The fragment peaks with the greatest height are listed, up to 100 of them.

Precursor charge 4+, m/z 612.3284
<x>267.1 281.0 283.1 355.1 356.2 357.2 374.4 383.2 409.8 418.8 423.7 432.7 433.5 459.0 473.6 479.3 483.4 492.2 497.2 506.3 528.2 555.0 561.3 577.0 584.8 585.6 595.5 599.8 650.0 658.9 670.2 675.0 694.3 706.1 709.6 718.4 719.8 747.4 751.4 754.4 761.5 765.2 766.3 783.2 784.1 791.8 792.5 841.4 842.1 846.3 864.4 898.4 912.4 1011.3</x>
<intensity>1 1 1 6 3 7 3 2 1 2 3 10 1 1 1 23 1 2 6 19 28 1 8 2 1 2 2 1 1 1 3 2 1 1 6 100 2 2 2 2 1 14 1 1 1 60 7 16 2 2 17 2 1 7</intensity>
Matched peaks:
670.2 → y13(2+)
718.4 → y14(2+)
479.3 → y14(3+)
791.8 → y15(2+)
528.2 → y15(3+)
841.4 → y16(2+)
561.3 → y16(3+)
765.2 → b8
864.4 → b9
432.7 → b9(2+)
1011.3 → b10
506.3 → b10(2+)
846.3 → b9-H2O
766.3 → b8+i
Leading candidate: GHIALDSAVFPNGTTGHALDILAR (0.90)
Molecular formula: C108H172N32O33
Calculated monoisotopic mass: 2445.2765 Da
Error: +3.3 ppm
Cleavages seen: 4 of 23
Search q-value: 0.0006
Measured neutral mass: 2445.284 Da
Order taken from the database: G1-A8, N12-R24

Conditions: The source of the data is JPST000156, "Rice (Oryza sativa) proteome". Sampled organism(s): Oryza sativa. Sample details: material: undifferentiated cultured cells; extract: tryptic digest; fraction: IEF fraction 4. The protease here was trypsin. The data come from LTQ Orbitrap. Fragment masses are of low resolution, good to about 0.5 m/z.